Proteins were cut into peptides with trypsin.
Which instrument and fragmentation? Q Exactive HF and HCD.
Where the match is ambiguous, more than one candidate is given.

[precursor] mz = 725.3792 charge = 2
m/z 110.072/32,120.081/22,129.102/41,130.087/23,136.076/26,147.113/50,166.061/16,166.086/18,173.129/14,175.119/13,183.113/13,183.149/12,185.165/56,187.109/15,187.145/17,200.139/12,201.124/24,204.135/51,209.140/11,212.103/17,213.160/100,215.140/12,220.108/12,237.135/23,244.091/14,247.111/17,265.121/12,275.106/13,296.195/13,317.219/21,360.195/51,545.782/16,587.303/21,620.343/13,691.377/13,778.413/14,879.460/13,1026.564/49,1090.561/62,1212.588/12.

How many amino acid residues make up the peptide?
14 residues in total.

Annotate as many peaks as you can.
147.113,y1 +K
204.135,y2 +G
317.219,y3 +I
620.343,y6 +GM[Oxidation]V
691.377,y7 +A
778.413,y8 +S
879.460,y9 +T
1090.561,y11 +PN
545.782,y11(2+)
213.160,b2 +IV
360.195,b3 +M[Oxidation]
129.102,y1-18
130.087,y1-17
187.109,y2-17
1026.564,y11-64
296.195,b3-64
185.165,a2
212.103,PN internal
247.111,VM[Oxidation] internal

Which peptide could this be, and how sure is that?
1. IVM[Oxidation]PNTSAGM[Oxidation]VIGK (0.99)

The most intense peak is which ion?
m/z 213.160: b2, the first 2 residues (IV), charge 1+.

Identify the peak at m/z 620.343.
Ion y6 is the peak at m/z 620.343: the last 6 residues (GMVIGK), charge 1+.

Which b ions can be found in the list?
b2 and b3.